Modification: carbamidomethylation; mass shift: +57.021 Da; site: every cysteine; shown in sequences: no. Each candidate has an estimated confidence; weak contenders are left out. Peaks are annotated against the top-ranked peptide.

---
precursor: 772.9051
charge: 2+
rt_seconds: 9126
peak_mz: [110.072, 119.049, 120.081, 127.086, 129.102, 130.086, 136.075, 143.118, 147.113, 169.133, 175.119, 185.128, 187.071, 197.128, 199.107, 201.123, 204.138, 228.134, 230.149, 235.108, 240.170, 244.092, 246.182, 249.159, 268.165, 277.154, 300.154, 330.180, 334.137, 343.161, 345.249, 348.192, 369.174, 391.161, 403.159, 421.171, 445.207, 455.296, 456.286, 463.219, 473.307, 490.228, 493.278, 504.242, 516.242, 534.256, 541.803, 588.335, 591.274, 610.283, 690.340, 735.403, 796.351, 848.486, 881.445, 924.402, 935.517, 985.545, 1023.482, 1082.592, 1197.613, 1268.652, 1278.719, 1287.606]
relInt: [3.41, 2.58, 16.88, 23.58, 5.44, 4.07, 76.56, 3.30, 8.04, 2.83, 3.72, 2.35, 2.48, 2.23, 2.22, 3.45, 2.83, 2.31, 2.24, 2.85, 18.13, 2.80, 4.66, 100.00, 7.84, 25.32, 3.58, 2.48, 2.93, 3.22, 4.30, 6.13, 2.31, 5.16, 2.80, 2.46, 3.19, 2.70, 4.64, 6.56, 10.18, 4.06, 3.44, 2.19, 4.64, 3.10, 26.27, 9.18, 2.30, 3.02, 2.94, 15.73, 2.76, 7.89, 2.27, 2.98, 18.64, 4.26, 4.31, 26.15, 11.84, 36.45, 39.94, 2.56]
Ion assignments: 120.081 -> immonium F, 129.102 -> y1-H2O, 130.086 -> y1-NH3, 136.075 -> immonium Y, 147.113 -> y1, 185.128 -> int. IA, 187.071 -> int. AD, 201.123 -> int. SL, 228.134 -> int. QV, 235.108 -> int. FS, 244.092 -> int. DQ, 246.182 -> y2, 249.159 -> a2, 277.154 -> b2, 300.154 -> int. IAD, 330.180 -> b3-H2O, 334.137 -> int. ADF, 343.161 -> int. DQV, 345.249 -> y3, 348.192 -> b3, 391.161 -> int. FDQ, 421.171 -> int. ADFS, 445.207 -> b4-H2O, 455.296 -> y4-H2O, 456.286 -> y4-NH3, 463.219 -> b4, 473.307 -> y4, 490.228 -> int. FDQV, 504.242 -> int. LFDQ, 541.803 -> y9²⁺, 588.335 -> y5, 610.283 -> b5, 735.403 -> y6, 848.486 -> y7, 935.517 -> y8, 1082.592 -> y9, 1197.613 -> y10, 1268.652 -> y11
Candidate: YIADFSLFDQVVK
P(correct): 99%
Mods: none; Theoretical neutral mass: 1543.7922 Da; Mass error: +2.2 ppm; Intensity explained: 75%; Backbone bonds with an ion: 11 of 12; Protein: ATP-sensitive inward rectifier potassium channel 10 (Kcnj10, Q9JM63); Measured neutral mass: 1543.796 Da; Order not fixed by the main ion series: Y1-I2

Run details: Taxonomy: Mus musculus. The sample: genotype: wild type. Digested with trypsin. Fragment spectra were generated by HCD and measured on Q Exactive Plus.